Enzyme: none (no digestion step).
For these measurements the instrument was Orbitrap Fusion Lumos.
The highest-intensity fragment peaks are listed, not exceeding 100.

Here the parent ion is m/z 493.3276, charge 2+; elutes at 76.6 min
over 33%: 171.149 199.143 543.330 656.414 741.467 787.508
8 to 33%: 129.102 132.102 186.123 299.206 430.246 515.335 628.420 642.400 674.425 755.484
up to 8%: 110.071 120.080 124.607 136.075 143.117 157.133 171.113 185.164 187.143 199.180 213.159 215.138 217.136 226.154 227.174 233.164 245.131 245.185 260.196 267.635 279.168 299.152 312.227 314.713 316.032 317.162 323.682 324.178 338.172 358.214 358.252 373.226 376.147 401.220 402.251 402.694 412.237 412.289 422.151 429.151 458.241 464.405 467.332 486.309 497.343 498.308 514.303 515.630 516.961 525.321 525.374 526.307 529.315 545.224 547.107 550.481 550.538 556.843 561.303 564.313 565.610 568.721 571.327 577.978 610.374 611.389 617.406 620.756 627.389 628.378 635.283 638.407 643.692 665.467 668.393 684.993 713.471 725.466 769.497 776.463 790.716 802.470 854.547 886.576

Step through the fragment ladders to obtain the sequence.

The precursor at m/z 493.3276, charge 2+, has a neutral mass of 984.641 Da.

y ladder (C-terminus first), start = water + proton (19.018):
y1 132.102: +113.084 = L/I
y2 245.185: +113.083 = L/I
y ion 617.406: +372.221 = a gap, left open
y ion 674.425: +57.019 = G
y ion 787.508: +113.083 = L/I
y ion 886.576: +99.068 = V
Step from the last y ion to MH+: 99.07 = V

b series, N-terminal end first, starting from the mass of a proton (1.007):
b2 199.143: +198.136 = maybe V + V
b3 312.227: +113.084 = L/I
b5 497.343: +185.116 = maybe G + K; order not shown
b6 628.378: +131.035 = M
b7 741.467: +113.089 = L/I
b8 854.547: +113.080 = L/I
From the end of the b ladder to the whole peptide (MH+, less water): 113.09 = L/I

Given the precursor mass, the b ion at 497.343 and the y ion at 617.406 break bonds that are 128.09 apart: K

The matched peptide is VVIGKMLIL, calculated mass 984.641 Da. The steps do not tell L from I, so the letters chosen there are not shown by the ladders.

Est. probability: 0.99
What each peak is:
* 132.102 = y(1)
* 143.117 = internal-IG-CO
* 171.113 = internal-IG
* 171.149 = a(2)
* 185.164 = internal-VI-CO
* 186.123 = internal-GK
* 199.143 = b(2)
* 213.159 = internal-VI
* 217.136 = internal-ML-CO
* 227.174 = y(2)-H2O
* 245.131 = internal-ML
* 245.185 = y(2)
* 299.206 = internal-IGK
* 312.227 = b(3)
* 317.162 = internal-GKM
* 358.214 = internal-MLI
* 373.226 = internal-KML
* 430.246 = internal-IGKM
* 486.309 = internal-KMLI
* 497.343 = b(5)
* 610.374 = b(6)-H2O
* 617.406 = y(5)
* 628.378 = b(6)
* 674.425 = y(6)
* 713.471 = a(7)
* 741.467 = b(7)
* 787.508 = y(7)
* 854.547 = b(8)
* 886.576 = y(8)